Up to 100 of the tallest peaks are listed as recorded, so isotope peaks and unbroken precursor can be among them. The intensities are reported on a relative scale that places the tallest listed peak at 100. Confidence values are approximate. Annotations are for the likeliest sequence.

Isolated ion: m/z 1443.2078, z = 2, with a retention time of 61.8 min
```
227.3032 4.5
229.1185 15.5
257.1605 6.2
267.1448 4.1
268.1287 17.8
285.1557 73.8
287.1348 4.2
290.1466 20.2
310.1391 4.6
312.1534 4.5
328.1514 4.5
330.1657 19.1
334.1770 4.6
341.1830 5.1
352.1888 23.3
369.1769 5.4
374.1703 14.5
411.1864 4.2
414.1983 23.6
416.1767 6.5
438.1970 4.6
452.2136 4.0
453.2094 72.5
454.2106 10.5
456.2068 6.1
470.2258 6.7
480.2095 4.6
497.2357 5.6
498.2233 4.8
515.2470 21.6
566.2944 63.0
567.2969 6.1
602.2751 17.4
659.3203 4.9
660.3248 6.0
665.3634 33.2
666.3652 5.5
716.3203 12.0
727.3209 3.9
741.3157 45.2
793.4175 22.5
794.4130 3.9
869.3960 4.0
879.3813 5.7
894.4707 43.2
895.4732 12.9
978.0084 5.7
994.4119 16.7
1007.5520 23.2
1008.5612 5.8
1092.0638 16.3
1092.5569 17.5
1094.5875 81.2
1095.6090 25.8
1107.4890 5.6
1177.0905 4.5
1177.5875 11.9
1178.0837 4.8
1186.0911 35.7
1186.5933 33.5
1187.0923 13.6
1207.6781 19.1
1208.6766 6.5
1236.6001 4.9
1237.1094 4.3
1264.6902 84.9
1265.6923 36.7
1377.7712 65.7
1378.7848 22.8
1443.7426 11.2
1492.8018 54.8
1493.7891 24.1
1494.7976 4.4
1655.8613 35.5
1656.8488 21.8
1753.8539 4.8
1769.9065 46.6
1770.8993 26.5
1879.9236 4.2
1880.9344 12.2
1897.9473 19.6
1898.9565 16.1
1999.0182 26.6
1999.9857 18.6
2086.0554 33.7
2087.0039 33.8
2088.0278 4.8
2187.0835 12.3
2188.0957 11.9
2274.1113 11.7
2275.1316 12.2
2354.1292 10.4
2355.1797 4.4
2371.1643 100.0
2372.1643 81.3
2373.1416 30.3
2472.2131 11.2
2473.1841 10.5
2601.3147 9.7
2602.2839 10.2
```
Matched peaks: 290.15 = y(2) +DR, 453.21 = y(3) +Y, 566.29 = y(4) +I, 665.36 = y(5) +V, 793.42 = y(6) +Q, 894.47 = y(7) +T, 1007.55 = y(8) +L, 1094.59 = y(9) +S, 1207.68 = y(10) +L, 1264.69 = y(11) +G, 1377.77 = y(12) +L, 1492.80 = y(13) +D, 1655.86 = y(14) +Y, 1769.91 = y(15) +N, 1897.95 = y(16) +Q, 1999.02 = y(17) +T, 2086.06 = y(18) +S, 2187.08 = y(19) +T, 2274.11 = y(20) +S, 2371.16 = y(21) +P, 1186.09 = y(21)^2+, 2472.21 = y(22) +T, 1236.60 = y(22)^2+, 285.16 = b(3) +NAV, 414.20 = b(4) +E, 515.25 = b(5) +T, 1880.93 = y(16)-NH3, 2354.13 = y(21)-NH3, 1177.09 = y(21)-H2O^2+, 1177.59 = y(21)-NH3^2+, 267.14 = b(3)-H2O, 268.13 = b(3)-NH3, 497.24 = b(5)-H2O, 498.22 = b(5)-NH3, 869.40 = b(9)-H2O, 257.16 = a(3), 229.12 = int VE, 310.14 = int ETP-H2O, 312.15 = int VET-H2O, 328.15 = int ETP, 330.17 = int VET, 602.28 = int PSTSTQ, 454.21 = y(3) isotope, 567.30 = y(4) isotope, 666.37 = y(5) isotope, 895.47 = y(7) isotope, 1008.56 = y(8) isotope, 1178.08 = y(21)-NH3^2+ isotope, 1186.59 = y(21)^2+ isotope, 1187.09 = y(21)^2+ 2nd isotope, 1208.68 = y(10) isotope, 1237.11 = y(22)^2+ isotope, 1265.69 = y(11) isotope, 1378.78 = y(12) isotope, 1770.90 = y(15) isotope, 1898.96 = y(16) isotope, 2188.10 = y(19) isotope, 2275.13 = y(20) isotope, 2372.16 = y(21) isotope
Assignment: NAVETPSTSTQNYDLGLSLTQVIYDR (0.99)
PTMs: none; Theoretical neutral mass: 2884.4090 Da; Mass error: -2.8 ppm; Share of listed intensity explained: 76%; Bonds covered: 22 of 25; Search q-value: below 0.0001; Protein: Outer membrane efflux protein (MXAN_4176, Q1D4S2); Protein positions: 93-118; Species: Myxococcus xanthus; Measured neutral mass: 2884.401 Da; Order taken from the database: N1-V3, D25-R26

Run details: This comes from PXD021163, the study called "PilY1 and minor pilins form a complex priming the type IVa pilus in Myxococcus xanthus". In terms of species, the sample is from Myxococcus xanthus DK 1622. Conditions of this sample: strain: DK1622 derivative. The digesting enzyme was trypsin. Mass spectrometer: Q Exactive.